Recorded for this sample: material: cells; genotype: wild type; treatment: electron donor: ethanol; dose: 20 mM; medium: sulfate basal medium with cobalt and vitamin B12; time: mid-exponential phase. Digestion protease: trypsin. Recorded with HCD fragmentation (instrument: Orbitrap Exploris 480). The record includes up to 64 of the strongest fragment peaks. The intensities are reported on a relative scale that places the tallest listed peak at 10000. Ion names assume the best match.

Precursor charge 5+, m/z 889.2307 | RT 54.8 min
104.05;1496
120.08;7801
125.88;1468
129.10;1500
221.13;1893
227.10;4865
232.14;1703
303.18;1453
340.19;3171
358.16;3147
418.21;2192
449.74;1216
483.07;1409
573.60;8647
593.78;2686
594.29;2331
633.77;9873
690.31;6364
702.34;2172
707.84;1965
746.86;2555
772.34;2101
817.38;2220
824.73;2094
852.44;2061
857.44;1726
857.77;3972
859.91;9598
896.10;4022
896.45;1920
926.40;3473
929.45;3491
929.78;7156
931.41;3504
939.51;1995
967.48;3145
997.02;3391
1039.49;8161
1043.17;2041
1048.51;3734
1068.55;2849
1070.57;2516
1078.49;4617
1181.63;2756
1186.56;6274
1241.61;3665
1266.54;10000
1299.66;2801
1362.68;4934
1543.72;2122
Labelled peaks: 232.14 [y2] | 303.18 [y3] | 418.21 [y4] | 702.34 [y6] | 931.41 [y8] | 1078.49 [y9] | 1266.54 [y11] | 633.77 [y11^2+] | 690.31 [y12^2+] | 746.86 [y13^2+] | 859.91 [y15^2+] | 573.60 [y15^3+] | 929.45 [y25^3+] | 1048.51 [y28^3+] | 926.40 [b8] | 1039.49 [b9] | 1186.56 [b10] | 593.78 [b10^2+] | 1299.66 [b11] | 707.84 [b12^2+] | 1543.72 [b13] | 772.34 [b13^2+] | 1241.61 [b22^2+] | 1362.68 [b24^2+] | 227.10 [internal-EP] | 340.19 [internal-LEP] | 358.16 [internal-IDE] | 104.05 [immonium M] | 120.08 [immonium F] | 929.78 [y25^3+ isotope]
Best candidate: AELSSHDWLFIDELTDVARAPDLEPELIGMFNDFHDAGR (90%)
Calculated mass: 4441.0961 Da
Precursor error: +4.7 ppm
Matched intensity: 74%
Bonds covered: 18 of 38